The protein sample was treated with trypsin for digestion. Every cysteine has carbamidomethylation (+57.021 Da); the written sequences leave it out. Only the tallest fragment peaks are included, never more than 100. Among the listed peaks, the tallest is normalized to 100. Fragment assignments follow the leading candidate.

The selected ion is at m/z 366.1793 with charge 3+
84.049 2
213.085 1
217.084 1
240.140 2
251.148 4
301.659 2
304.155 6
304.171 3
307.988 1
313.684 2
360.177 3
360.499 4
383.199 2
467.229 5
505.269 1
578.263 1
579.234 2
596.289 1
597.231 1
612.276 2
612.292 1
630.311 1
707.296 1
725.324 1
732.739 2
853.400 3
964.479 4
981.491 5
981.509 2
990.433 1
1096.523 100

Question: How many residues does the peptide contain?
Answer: Residues: 8.

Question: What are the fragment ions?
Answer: 304.155: y2 +ER; 467.229: y3 +Y; 725.324: y5 +EE; 853.400: y6 +K; 981.509: y7 +K; 630.311: b5; 578.263: y4-H2O; 579.234: y4-NH3; 707.296: y5-H2O; 964.479: y7-NH3; 612.292: b5-H2O; 360.177: p-H2O+++; 360.499: p-NH3+++

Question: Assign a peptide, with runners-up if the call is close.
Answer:
1. DKKEEYER [99%]